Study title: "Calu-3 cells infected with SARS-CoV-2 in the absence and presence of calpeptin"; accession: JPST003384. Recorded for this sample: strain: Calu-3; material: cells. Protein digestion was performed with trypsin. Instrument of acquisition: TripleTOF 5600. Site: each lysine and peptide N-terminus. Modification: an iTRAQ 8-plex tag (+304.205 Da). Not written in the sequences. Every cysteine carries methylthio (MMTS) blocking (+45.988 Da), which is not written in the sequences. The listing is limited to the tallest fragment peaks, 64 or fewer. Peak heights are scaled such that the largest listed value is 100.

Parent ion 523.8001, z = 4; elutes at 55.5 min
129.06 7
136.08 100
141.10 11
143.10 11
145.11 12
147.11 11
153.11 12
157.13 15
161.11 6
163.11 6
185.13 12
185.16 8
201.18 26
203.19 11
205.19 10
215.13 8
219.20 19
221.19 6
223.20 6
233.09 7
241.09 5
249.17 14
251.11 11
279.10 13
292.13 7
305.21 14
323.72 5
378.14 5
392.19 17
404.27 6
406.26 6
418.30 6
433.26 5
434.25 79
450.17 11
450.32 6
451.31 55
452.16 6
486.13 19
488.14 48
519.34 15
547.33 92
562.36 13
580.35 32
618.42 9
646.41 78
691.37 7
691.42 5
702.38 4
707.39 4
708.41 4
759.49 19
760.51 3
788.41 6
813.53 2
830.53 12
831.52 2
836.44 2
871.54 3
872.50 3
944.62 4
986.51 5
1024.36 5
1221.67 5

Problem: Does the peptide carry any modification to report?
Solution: No reportable modification.

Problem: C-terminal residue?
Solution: That is lysine (K).

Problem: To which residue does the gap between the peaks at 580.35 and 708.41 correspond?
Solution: Observed difference: 128.06. Matching residue: glutamine (Q). Residue mass: 128.06.

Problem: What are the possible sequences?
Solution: ELVLALYDYQEK, probability 0.99

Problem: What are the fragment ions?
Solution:
imm. Y	136.08
internal-LA-CO	157.13
internal-LA	185.13
cleaved tag	305.21
a_1	406.26
b_1	434.25
y_1	451.31
a_2	519.34
b_2	547.33
y_2-H2O	562.36
y_2	580.35
a_3	618.42
b_3	646.41
y_3	708.41
b_4	759.49
b_5	830.53
y_5	986.51

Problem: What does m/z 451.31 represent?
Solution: m/z: 451.31 | Ion: y_1 | Description: the last residue (K), charge 1+

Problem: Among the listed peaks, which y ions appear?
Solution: y1, y2, y3 and y5.